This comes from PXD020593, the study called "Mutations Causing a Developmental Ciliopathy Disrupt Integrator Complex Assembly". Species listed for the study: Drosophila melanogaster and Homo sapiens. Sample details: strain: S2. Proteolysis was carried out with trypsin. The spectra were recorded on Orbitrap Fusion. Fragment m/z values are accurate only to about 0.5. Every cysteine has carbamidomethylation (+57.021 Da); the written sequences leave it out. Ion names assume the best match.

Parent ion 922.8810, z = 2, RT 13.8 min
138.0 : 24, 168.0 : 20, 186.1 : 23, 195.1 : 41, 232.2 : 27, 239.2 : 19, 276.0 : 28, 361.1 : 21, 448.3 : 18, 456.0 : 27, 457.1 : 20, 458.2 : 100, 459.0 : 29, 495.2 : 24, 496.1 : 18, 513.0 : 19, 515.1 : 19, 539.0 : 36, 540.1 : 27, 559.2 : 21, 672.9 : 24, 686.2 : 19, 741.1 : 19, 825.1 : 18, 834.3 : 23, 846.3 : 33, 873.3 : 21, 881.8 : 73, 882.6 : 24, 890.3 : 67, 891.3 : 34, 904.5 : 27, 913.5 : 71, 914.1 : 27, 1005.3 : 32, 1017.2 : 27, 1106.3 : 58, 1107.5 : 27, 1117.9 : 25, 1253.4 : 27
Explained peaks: 232.2 (y2 +GR) | 361.1 (y3 +E) | 458.2 (y4 +P) | 559.2 (y5 +T) | 890.3 (y8 +GCN) | 1005.3 (y9 +D) | 1106.3 (y10 +T) | 1253.4 (y11 +F) | 276.0 (b2 +QM[Oxidation]) | 873.3 (y8-NH3) | 913.5 (prec-H2O++) | 891.3 (y8 iso1) | 1107.5 (y10 iso1)
Possible sequences:
- QM[Oxidation]NTTFTDGCNTPEGR [confident, 99%]
PTMs: oxidation on M2 | Chemical formula: C72H113N23O30S2 | Calculated monoisotopic mass: 1843.7465 Da | Error: +0.5 ppm | Bond coverage: 9 of 15 | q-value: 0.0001 | Observed mass: 1843.747 Da